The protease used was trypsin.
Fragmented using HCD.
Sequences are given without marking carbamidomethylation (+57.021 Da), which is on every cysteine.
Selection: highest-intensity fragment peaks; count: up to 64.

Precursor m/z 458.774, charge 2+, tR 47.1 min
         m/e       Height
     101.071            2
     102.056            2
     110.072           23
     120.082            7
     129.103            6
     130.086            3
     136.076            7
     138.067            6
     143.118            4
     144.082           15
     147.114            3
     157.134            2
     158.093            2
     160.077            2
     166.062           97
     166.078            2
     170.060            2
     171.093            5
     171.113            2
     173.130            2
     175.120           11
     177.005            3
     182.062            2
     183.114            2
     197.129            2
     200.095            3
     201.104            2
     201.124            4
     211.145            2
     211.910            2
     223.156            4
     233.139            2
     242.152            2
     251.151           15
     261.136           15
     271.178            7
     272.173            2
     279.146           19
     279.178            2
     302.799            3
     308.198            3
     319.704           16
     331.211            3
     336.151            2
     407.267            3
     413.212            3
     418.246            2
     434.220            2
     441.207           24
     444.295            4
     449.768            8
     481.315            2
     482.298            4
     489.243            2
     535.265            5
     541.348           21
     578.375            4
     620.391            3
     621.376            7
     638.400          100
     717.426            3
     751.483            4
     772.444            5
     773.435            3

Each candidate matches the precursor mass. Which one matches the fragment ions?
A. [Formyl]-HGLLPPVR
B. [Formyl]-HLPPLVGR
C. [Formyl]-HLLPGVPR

Selected: B, [Formyl]-HLPPLVGR. Compare the matched b and y ions: 3 for A, 10 for B and 7 for C.

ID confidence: very likely
Fragment matches: y6 = 638.400; b1 = 166.062; immonium H = 110.072; y5 = 541.348; b2 = 279.146; y6 2+ = 319.704; a2 = 251.151; b2-H2O = 261.136; y1 = 175.120; parent-H2O 2+ = 449.768; y6-NH3 = 621.376; y5 2+ = 271.178; a1 = 138.067; y7 = 751.483; y4 = 444.295; int(PPLV) = 407.267; int(LPP) = 308.198; y3 = 331.211; int(LP) = 211.145; y1-NH3 = 158.093